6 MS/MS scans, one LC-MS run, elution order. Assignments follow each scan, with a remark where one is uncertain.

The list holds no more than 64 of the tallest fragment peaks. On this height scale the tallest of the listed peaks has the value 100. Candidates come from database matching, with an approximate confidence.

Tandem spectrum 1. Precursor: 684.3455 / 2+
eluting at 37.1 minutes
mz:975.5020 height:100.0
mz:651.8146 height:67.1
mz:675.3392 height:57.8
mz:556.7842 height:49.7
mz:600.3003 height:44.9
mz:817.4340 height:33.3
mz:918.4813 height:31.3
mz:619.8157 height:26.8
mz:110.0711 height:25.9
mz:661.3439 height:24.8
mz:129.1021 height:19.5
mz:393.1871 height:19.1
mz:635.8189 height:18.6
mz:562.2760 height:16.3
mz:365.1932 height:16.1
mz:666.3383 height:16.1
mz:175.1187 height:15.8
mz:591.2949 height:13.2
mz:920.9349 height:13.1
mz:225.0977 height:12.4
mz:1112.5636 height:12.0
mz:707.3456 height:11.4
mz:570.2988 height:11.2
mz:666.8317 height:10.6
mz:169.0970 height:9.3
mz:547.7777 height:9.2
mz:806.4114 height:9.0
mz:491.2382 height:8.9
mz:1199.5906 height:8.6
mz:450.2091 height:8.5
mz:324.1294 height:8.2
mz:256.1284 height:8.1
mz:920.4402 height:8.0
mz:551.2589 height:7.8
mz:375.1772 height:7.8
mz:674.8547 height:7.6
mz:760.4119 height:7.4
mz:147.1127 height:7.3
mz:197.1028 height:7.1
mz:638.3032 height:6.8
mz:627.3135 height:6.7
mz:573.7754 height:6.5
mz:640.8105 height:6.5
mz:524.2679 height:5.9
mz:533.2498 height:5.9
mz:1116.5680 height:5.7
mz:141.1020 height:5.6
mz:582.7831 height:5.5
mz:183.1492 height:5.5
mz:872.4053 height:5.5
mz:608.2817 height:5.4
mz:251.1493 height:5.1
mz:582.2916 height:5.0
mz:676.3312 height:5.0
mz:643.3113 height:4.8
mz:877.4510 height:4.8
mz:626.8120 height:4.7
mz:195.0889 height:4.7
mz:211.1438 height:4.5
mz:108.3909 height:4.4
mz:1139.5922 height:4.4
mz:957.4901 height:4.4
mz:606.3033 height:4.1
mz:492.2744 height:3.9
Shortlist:
* PASHGTGVVAGGAMR - 99%
Peak assignments:
175.1187 y(1)
491.2382 y(5)
562.2760 y(6)
661.3439 y(7)
760.4119 y(8)
817.4340 y(9)
918.4813 y(10)
975.5020 y(11)
1112.5636 y(12)
556.7842 y(12)++
1199.5906 y(13)
600.3003 y(13)++
635.8189 y(14)++
169.0970 b(2)
256.1284 b(3)
393.1871 b(4)
450.2091 b(5)
551.2589 b(6)
608.2817 b(7)
707.3456 b(8)
806.4114 b(9)
877.4510 b(10)
957.4901 y(11)-H2O
547.7777 y(12)-H2O++
591.2949 y(13)-H2O++
626.8120 y(14)-H2O++
375.1772 b(4)-H2O
533.2498 b(6)-H2O
141.1020 a(2)
365.1932 a(4)
675.3392 precursor-H2O++
195.0889 internal HG
197.1028 internal SH-CO
225.0977 internal SH
110.0711 immonium H
627.3135 y(14)-H2O++ 13C

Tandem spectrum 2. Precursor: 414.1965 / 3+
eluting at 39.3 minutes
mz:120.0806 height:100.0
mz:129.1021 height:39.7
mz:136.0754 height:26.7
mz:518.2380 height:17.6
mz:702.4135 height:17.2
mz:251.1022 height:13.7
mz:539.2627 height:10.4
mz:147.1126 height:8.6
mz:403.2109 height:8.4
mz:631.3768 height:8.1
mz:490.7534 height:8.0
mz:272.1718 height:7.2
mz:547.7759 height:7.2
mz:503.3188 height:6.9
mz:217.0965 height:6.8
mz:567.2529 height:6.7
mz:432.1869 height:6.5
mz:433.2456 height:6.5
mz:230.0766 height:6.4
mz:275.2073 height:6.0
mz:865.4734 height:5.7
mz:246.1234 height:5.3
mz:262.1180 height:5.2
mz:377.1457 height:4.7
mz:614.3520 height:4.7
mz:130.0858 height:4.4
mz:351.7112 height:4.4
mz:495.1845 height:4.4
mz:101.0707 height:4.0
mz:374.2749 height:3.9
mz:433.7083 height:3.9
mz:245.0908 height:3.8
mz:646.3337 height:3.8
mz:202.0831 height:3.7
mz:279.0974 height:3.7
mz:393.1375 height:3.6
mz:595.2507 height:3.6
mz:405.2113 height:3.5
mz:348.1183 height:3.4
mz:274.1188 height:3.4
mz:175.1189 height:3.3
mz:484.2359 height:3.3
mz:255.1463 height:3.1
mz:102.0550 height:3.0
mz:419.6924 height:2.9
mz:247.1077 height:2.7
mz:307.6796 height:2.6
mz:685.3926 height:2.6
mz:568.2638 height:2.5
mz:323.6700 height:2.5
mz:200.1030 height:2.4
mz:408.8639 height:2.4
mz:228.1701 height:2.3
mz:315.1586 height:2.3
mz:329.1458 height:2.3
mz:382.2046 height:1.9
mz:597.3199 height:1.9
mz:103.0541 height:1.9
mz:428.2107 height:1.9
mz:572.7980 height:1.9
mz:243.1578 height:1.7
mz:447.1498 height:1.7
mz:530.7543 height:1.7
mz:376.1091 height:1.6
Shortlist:
* QYT(-18.01)GYKDMPR - 50%
* something else - 50%
Peak assignments:
175.1189 y(1)
272.1718 y(2)
403.2109 y(3)
518.2380 y(4)
646.3337 y(5)
323.6700 y(5)++
433.7083 y(7)++
432.1869 b(4)
595.2507 b(5)
419.6924 b(7)++
255.1463 y(2)-NH3
315.1586 y(5)-NH3++
274.1188 b(2)-H2O
101.0707 a(1)
567.2529 a(5)
136.0754 immonium Y

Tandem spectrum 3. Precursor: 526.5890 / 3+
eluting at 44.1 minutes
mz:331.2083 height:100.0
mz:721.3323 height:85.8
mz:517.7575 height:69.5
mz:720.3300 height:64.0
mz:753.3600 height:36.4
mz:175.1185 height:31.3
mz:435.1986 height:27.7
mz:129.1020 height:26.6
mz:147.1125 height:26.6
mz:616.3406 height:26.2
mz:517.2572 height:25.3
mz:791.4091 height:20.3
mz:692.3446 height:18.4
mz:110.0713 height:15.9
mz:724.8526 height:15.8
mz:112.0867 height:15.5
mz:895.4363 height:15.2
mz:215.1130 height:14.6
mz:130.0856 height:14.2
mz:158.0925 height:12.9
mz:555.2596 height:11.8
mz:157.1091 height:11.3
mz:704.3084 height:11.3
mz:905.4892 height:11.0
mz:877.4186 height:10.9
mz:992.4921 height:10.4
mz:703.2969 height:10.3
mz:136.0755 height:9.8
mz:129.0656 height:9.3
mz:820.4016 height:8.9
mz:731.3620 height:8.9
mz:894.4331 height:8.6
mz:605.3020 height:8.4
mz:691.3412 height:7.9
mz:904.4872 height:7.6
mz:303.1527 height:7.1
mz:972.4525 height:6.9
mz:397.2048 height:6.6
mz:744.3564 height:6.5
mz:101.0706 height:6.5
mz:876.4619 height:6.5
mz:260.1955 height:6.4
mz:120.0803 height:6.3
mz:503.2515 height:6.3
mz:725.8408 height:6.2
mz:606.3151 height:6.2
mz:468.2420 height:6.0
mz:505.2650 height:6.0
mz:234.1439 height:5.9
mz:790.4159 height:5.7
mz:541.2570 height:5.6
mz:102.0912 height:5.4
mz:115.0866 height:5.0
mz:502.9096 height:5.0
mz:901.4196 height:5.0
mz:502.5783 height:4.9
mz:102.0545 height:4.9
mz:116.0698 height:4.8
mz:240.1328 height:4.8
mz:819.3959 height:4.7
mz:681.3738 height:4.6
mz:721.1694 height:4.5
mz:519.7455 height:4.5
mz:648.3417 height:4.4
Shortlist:
* AGGC(+57.02)IRDLEHAYSK picked at isotope +1 - 99%
Peak assignments:
147.1125 y(1)
234.1439 y(2)
397.2048 y(3)
468.2420 y(4)
605.3020 y(5)
303.1527 y(5)++
724.8526 y(12)++
753.3600 y(13)++
502.5783 y(13)+++
129.0656 b(2)
972.4525 b(9)
555.2596 b(10)++
129.1020 y(1)-H2O
130.0856 y(1)-NH3
744.3564 y(13)-H2O++
101.0706 a(2)
158.0925 a(3)
102.0545 immonium E
110.0713 immonium H
112.0867 immonium R-NH3
136.0755 immonium Y
502.9096 y(13)+++ 13C

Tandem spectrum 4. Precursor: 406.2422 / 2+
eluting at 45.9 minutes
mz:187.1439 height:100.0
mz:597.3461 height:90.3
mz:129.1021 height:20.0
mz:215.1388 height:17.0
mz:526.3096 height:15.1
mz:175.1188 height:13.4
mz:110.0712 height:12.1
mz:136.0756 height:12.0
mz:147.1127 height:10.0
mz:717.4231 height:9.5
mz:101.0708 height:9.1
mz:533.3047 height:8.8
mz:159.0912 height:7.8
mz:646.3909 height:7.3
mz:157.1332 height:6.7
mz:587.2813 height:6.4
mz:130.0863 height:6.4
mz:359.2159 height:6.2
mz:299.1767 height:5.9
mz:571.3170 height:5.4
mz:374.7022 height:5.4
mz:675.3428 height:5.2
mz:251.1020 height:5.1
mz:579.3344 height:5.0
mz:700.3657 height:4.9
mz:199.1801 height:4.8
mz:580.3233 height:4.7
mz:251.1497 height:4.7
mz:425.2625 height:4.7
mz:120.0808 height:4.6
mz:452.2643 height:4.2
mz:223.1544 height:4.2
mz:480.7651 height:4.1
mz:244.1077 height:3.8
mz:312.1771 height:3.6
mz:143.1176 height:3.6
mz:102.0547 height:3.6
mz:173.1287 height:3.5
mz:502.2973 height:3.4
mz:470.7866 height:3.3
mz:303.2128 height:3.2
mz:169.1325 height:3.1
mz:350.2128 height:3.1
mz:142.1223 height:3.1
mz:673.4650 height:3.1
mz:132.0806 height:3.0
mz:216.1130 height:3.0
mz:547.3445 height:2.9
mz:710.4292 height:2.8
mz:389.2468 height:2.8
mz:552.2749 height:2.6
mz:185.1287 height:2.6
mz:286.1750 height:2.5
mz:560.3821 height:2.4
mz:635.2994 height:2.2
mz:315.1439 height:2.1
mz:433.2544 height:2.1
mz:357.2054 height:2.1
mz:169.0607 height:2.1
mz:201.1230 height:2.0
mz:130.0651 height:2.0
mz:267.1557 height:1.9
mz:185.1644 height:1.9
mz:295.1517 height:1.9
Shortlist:
* TIATIHR - 99%
Termini: one end was not made by the enzyme
Peak assignments:
175.1188 y(1)
312.1771 y(2)
425.2625 y(3)
526.3096 y(4)
597.3461 y(5)
299.1767 y(5)++
710.4292 y(6)
215.1388 b(2)
286.1750 b(3)
295.1517 y(2)-NH3
579.3344 y(5)-H2O
580.3233 y(5)-NH3
187.1439 a(2)
157.1332 internal IA-CO
185.1287 internal IA
223.1544 internal IH-CO
251.1497 internal IH
110.0712 immonium H

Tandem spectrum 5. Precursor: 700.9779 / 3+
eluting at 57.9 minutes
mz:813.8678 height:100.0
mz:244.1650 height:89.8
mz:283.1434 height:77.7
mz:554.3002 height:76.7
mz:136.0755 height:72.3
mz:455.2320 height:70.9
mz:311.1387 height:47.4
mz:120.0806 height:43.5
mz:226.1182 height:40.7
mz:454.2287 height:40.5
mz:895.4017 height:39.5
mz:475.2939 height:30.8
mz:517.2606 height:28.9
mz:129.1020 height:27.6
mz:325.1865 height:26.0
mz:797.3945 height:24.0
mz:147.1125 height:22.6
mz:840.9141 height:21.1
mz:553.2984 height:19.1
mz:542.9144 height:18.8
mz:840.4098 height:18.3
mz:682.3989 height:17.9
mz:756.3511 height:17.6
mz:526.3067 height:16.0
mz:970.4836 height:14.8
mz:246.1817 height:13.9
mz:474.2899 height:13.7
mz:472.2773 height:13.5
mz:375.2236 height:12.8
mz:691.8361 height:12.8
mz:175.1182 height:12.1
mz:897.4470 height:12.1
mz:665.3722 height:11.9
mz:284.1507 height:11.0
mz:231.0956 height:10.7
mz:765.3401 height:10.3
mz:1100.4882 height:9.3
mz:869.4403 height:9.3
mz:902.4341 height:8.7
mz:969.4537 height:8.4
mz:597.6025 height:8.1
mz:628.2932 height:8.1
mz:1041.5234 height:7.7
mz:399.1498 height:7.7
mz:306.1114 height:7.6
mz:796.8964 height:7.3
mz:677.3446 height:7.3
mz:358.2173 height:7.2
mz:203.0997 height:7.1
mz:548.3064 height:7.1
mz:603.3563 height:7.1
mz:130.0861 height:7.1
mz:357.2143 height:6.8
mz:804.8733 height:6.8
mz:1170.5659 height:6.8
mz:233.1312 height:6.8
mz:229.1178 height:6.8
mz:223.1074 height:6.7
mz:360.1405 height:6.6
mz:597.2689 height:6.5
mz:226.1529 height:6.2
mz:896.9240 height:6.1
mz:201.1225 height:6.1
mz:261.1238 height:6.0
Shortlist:
* FYYPEGDKMEYESSQVK picked at isotope +1 - 99%
Peak assignments:
147.1125 y(1)
246.1817 y(2)
548.3064 y(5)
677.3446 y(6)
840.4098 y(7)
969.4537 y(8)
1100.4882 y(9)
765.3401 y(13)++
813.8678 y(14)++
542.9144 y(14)+++
895.4017 y(15)++
597.2689 y(15)+++
311.1387 b(2)
129.1020 y(1)-H2O
130.0861 y(1)-NH3
357.2143 y(3)-NH3
283.1434 a(2)
399.1498 internal PEGD
120.0806 immonium F
136.0755 immonium Y
597.6025 y(15)+++ 13C

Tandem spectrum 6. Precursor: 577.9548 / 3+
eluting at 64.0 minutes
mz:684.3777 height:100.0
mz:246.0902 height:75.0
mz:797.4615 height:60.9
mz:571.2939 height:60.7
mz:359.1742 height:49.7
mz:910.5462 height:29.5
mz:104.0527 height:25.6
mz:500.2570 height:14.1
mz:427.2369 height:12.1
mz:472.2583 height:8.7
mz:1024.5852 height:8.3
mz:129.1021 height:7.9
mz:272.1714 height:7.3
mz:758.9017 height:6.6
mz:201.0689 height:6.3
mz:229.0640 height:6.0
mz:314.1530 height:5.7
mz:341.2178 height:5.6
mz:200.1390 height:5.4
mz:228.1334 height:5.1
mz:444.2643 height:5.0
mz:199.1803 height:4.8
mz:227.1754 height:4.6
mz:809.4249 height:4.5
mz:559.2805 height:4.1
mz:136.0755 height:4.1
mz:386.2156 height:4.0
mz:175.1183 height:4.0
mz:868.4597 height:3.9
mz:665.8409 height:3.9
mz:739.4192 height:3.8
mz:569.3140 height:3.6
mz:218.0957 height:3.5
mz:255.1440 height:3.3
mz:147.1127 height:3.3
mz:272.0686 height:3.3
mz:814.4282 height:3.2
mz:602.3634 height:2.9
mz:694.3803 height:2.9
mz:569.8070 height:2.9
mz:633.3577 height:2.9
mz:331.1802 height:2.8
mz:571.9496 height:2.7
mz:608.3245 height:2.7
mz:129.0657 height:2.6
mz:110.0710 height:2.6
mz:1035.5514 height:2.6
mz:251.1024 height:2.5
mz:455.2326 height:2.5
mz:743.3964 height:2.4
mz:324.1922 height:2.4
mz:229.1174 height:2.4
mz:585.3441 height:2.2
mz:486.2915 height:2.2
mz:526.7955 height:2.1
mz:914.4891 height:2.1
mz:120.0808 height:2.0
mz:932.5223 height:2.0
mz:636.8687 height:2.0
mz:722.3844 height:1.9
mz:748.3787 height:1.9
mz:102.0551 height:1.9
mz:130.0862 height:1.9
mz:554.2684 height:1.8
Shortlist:
* QC(+57.02)IDYAIEHNITVR - 85%
* something else - 15%
Peak assignments:
175.1183 y(1)
602.3634 y(5)
739.4192 y(6)
868.4597 y(7)
526.7955 y(9)++
608.3245 y(10)++
665.8409 y(11)++
722.3844 y(12)++
585.3441 y(5)-NH3
1035.5514 y(9)-NH3
272.0686 b(2)-NH3
571.9496 precursor-H2O+++
102.0551 immonium E
110.0710 immonium H
136.0755 immonium Y

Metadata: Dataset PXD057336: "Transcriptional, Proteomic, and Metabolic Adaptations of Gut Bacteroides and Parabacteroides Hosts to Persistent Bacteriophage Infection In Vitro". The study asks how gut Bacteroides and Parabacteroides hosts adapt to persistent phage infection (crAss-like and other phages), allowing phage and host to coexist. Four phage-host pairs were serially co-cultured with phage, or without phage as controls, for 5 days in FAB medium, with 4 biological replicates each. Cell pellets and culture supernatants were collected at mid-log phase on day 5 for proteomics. The peptides result from digestion with trypsin. These are HCD spectra acquired on Orbitrap Exploris 480.